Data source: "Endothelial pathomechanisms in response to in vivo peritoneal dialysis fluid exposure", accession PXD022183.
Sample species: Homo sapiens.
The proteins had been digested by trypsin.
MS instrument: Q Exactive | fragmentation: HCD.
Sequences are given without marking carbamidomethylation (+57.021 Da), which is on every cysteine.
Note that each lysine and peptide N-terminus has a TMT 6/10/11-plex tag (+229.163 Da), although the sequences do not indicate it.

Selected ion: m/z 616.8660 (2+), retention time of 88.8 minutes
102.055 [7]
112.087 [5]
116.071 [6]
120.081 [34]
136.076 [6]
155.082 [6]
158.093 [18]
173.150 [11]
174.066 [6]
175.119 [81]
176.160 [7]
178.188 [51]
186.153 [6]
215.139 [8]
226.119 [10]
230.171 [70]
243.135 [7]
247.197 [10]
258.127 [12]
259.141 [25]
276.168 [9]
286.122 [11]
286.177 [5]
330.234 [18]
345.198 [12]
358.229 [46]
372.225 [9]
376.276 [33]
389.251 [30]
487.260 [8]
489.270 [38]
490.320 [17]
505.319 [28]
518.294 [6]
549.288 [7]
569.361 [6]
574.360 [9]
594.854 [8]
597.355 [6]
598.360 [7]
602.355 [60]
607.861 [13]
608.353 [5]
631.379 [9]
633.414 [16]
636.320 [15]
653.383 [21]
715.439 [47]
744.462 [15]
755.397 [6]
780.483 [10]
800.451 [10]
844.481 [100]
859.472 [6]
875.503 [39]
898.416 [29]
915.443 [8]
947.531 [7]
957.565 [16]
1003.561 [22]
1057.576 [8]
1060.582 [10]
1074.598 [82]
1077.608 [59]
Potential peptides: {"QMLLELTR": "99%"}
PTMs: only the fixed ones
Elemental formula: C51[13C]4H98N13[15N]O15S
Theoretical neutral mass: 1231.7161 Da
Precursor error: +1.1 ppm
Explained intensity: 53%
Backbone bonds with an ion: 7 of 7
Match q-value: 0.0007
From protein: Bcl-2-like protein 13 (BCL2L13, Q9BXK5)
Protein positions: 162-169
Protein's organism: Homo sapiens
Precursor neutral mass: 1231.717 Da
Order not shown by the fragments: none
Assigned peaks:
m/z 102.055: E immonium
m/z 112.087: R-NH3 immonium
m/z 158.093: y1-NH3+
m/z 175.119: y1+
m/z 215.139: int LT
m/z 230.171: cleaved tag
m/z 243.135: int LE
m/z 259.141: y2-NH3+
m/z 276.168: y2+
m/z 330.234: a1+
m/z 358.229: b1+
m/z 372.225: y3-NH3+
m/z 389.251: y3+
m/z 487.260: int MLLE
m/z 489.270: b2+
m/z 518.294: y4+
m/z 574.360: a3+
m/z 602.355: b3+
m/z 607.861: p-H2O++
m/z 608.353: p-NH3++
m/z 631.379: y5+
m/z 715.439: b4+
m/z 744.462: y6+
m/z 844.481: b5+
m/z 875.503: y7+
m/z 957.565: b6+